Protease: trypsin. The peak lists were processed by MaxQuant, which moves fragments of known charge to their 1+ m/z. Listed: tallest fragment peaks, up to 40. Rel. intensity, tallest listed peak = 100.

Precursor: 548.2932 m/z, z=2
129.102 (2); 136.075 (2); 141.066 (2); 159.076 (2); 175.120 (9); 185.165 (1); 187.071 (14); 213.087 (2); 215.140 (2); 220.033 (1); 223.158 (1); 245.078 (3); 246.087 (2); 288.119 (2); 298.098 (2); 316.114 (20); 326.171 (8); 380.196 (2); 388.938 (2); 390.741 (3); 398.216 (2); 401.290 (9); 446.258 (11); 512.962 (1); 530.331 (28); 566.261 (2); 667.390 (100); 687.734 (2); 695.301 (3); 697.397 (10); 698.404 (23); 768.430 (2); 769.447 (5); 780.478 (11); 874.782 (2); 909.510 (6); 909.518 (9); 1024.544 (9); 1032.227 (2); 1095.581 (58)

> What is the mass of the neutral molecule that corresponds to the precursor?
M = (m/z − 1.00728) × 2 = 1094.572 Da.

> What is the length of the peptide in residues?
It has 9 residues.

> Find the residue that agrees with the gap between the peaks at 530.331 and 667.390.
The peaks are 137.059 apart, matching histidine (H) with residue mass 137.059.

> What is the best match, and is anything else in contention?
ADEIHEIIR
Confidence in the match: 0.99
Alternatives: -

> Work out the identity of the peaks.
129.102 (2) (unknown); 136.075 (2) (unknown); 141.066 (2) (unknown); 159.076 (2) (a2); 175.120 (9) (y1); 185.165 (1) (unknown); 187.071 (14) (b2); 213.087 (2) (unknown); 215.140 (2) (unknown); 220.033 (1) (unknown); 223.158 (1) (unknown); 245.078 (3) (internal DE); 246.087 (2) (unknown); 288.119 (2) (a3); 298.098 (2) (unknown); 316.114 (20) (b3); 326.171 (8) (unknown); 380.196 (2) (internal EIH); 388.938 (2) (unknown); 390.741 (3) (y6^2); 398.216 (2) (unknown); 401.290 (9) (y3); 446.258 (11) (y7-18^2); 512.962 (1) (unknown); 530.331 (28) (y4); 566.261 (2) (b5); 667.390 (100) (y5); 687.734 (2) (unknown); 695.301 (3) (b6); 697.397 (10) (unknown); 698.404 (23) (unknown); 768.430 (2) (unknown); 769.447 (5) (unknown); 780.478 (11) (y6); 874.782 (2) (unknown); 909.510 (6) (unknown); 909.518 (9) (y7); 1024.544 (9) (y8); 1032.227 (2) (unknown); 1095.581 (58) (p)

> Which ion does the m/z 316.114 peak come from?
m/z 316.114 = b3; the first 3 residues (ADE), charge 1+.

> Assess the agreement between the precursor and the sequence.
The error is -0.2 ppm, given a calculated m/z of 548.2933.

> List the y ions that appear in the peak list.
y1, y3, y4, y5, y6, y7 and y8.

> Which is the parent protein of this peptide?
Vinculin (LOC118280713, A0A9R0DJB7, Spodoptera frugiperda), residues 237 to 245; number of other genes with the same peptide: 1.